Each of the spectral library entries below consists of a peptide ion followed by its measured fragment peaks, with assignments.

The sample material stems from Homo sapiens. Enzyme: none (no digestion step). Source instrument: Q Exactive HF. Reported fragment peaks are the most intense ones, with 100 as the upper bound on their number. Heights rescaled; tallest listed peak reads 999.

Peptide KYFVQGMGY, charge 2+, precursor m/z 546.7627
84.045 75 imm Q-NH3
84.081 694 imm K-NH3
84.086 33
86.097 66
91.054 17
101.071 111 imm Q
101.108 37 a1
104.053 457 imm M
113.071 89
115.195 15
119.049 43
120.074 15
120.081 85 imm F
123.044 33
129.102 254
132.101 23
136.076 768 imm Y
141.102 22
146.128 18
147.044 24
156.152 13
161.074 94 internal-GM-CO
165.054 323
168.077 25
169.062 14
182.081 999 y1
183.149 43
186.087 91 internal-QG
187.073 14
189.069 113 internal-GM
193.097 495
195.113 30
203.113 25
211.107 15
212.140 40
214.631 13
219.149 36 internal-FV-CO
221.091 37 y2-H2O
228.134 47 internal-VQ
231.149 59
239.102 836 y2
246.089 40 internal-GMG
247.144 84 internal-FV
255.658 21
264.171 54 a2
269.160 31
274.155 48 b2-H2O
275.138 21 b2-NH3
283.143 44 internal-YF-CO
285.155 50 internal-VQG
292.165 38 b2
296.125 14
298.119 17
300.101 62
311.139 66 internal-YF
317.126 94 internal-QGM
321.191 28
332.186 14
333.682 21 b5^2
356.138 18
357.123 26
370.143 38 y3
374.148 23 internal-QGMG
375.201 57 internal-FVQ
392.124 22
403.197 36
409.152 28 y4-H2O
410.205 20 internal-YFV
411.240 19 a3
416.196 23 internal-VQGM
421.223 97 b3-H2O
422.211 17 b3-NH3
428.195 16
432.222 51 internal-FVQG
439.234 70 b3
460.219 17
463.873 15
496.256 26
510.305 40 a4
537.211 57
537.323 17
538.303 83 b4
550.262 35
555.327 32
563.264 35
569.619 18
607.286 34
619.258 19
627.296 19
678.363 17
705.372 26 b6-H2O
706.359 29 b6-NH3
723.382 134 b6
726.361 23
738.320 33
778.411 26
830.470 19
854.417 32 b7
Reliability: 99%

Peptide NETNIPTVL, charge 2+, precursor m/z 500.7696
70.066 821 imm P
72.081 999 imm V
74.061 67 imm T
84.045 36 imm E-H2O
84.081 38
86.061 15
86.097 811 imm L/I
87.056 57 a1
88.040 50
89.060 22
98.097 41
101.071 21
102.055 57 imm E
103.039 22
104.053 175
110.071 16
114.091 31 y1-H2O
115.087 16
118.086 17
120.081 48
129.102 65
132.065 22
132.102 460 y1
133.086 16
136.075 33
153.102 44
155.117 14
157.097 29
159.114 17
169.133 53
171.112 49 internal-PT-CO
173.128 58 internal-TV-CO
181.097 152 internal-PT-H2O
183.113 21 internal-TV-H2O
185.092 33
185.165 15
187.108 32
197.128 67
199.071 22
199.107 85 internal-PT
201.105 78
201.123 114 internal-TV
209.092 17
210.148 44
211.107 16
213.087 14 internal-ET-H2O
215.139 21
216.097 116 a2
226.081 38 b2-H2O
226.143 28
227.175 14
228.134 26 internal-NI
228.159 24
229.098 67
229.119 111
231.097 35 internal-ET
231.170 102 y2
240.123 19
244.092 155 b2
259.092 27
263.141 41
266.149 103
280.165 73 internal-PTV-H2O
284.160 82
298.176 32 internal-PTV
312.156 41
327.130 46 b3-H2O
329.182 43 internal-TNI
337.212 57
345.140 47 b3
354.236 17
355.221 40
357.171 16
358.160 44
360.194 70
367.186 29
372.247 23
377.182 29
381.213 16
395.191 29
411.258 19 y4-H2O
413.204 14
415.156 14
429.269 66 y4
441.170 63 b4-H2O
442.156 13 b4-NH3
444.690 13
447.226 24
455.212 21
459.183 118 b4
468.200 15
482.284 16
524.227 20
527.245 30
544.269 35 a5
554.258 18 b5-H2O
555.235 49 b5-NH3
572.265 153 b5
623.303 45
641.310 34
Reliability: 99%

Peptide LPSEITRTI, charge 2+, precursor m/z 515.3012
72.081 273
74.061 59 imm T
84.045 69 imm E-H2O
84.081 203
86.097 879 imm L/I
87.056 28
88.040 22
98.060 32
101.072 59
102.055 35 imm E
104.053 19
110.072 192
115.087 39
120.081 999
129.103 217
132.102 311 y1
136.076 57
143.118 19
157.098 113
157.134 51
165.102 243
167.081 24
171.113 32
173.129 32
175.120 20
183.149 143 a2
185.092 122
185.130 17
186.092 21
189.087 28
199.180 18
201.124 23
203.139 200
211.143 65 b2
217.082 22
226.118 26
227.103 25
239.114 37
242.081 41
248.139 19
252.110 42
259.108 53
276.134 172
288.203 33
296.124 52 internal-PSE-H2O
313.658 29
314.133 61 internal-PSE
333.166 22
335.146 23
341.184 18
342.167 28
346.660 26
350.181 20
351.176 42
353.156 24
355.175 46
355.670 35
356.171 35
364.180 62
383.202 24
389.251 29 y3
390.713 21 b7-NH3^2
391.709 17
399.715 32
401.214 136
427.223 31 b4
434.216 75
435.209 29
449.753 29 b8^2
452.225 83
458.759 203 y8^2
490.300 127 y4
497.271 31
533.280 50
540.313 21
545.247 23
551.285 19
563.261 21
598.306 28
603.383 160 y5
622.329 34
626.300 34
644.319 19
662.334 22
671.333 33
684.361 17
706.368 29
709.338 47
727.354 62
732.425 191 y6
735.411 19
753.419 18
801.440 31 y7-H2O
803.413 19
819.457 498 y7
826.415 27
829.431 40
897.456 20
916.513 132 y8
917.505 46
Reliability: 99%